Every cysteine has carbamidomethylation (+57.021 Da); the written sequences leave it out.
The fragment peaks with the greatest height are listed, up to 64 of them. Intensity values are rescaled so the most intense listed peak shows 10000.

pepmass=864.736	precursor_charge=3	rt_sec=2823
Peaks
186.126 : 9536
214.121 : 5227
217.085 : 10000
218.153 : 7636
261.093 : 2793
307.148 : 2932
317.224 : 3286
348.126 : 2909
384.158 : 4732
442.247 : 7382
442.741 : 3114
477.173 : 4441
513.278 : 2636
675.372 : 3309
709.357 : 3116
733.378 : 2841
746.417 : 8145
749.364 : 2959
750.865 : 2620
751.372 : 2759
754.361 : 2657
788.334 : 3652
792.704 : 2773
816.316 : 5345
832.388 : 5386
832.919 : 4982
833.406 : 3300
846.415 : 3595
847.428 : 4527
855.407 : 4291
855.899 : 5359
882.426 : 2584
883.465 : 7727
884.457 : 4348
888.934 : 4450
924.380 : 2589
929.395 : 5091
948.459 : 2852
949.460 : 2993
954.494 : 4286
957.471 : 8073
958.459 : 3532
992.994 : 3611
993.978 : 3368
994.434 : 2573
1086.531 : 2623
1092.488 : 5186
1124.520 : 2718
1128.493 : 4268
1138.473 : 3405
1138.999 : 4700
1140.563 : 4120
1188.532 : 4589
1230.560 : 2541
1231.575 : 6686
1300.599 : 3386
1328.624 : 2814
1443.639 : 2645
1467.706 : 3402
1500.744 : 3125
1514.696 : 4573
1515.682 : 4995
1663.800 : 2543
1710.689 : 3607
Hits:
  SEMEMAHLYSLCDAAHAQTEVAK 0.99
Modified residues: only the fixed ones | Theoretical neutral mass: 2591.1454 Da | Intensity explained: 48% | From protein: Mitochondrial import receptor subunit TOM70 (TOMM70, O94826)
Assigned peaks: 217.09 b2 | 746.42 y7 | 957.47 y17²⁺ | 883.47 y8 | 218.15 y2 | 442.25 y8²⁺ | 832.39 y15²⁺ | 816.32 b7 | 929.40 b8 | 1188.53 y21²⁺ | 888.93 y16²⁺ | 477.17 b4 | 954.49 y9 | 1140.56 y11 | 992.99 y18²⁺ | 1138.47 b20²⁺ | 1300.60 y12 | 675.37 y6 | 317.22 y3 | 1500.74 y14 | 348.13 b3 | 948.46 y17-H2O²⁺ | 261.09 EM internal | 792.70 y21³⁺ | 751.37 y14²⁺+i | 513.28 y10²⁺ | 750.87 y14²⁺ | 1663.80 y15

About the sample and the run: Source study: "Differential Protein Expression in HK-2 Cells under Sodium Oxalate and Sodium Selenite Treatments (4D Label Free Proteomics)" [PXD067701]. Sample organism: Homo sapiens. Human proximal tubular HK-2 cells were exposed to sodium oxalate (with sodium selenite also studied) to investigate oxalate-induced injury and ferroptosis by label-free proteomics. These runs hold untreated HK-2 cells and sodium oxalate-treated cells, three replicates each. Sample conditions: strain: HK-2; material: cells; treatment: sodium oxalate. The proteins underwent trypsin digestion. For these measurements the instrument was Q Exactive and fragmentation was done by HCD.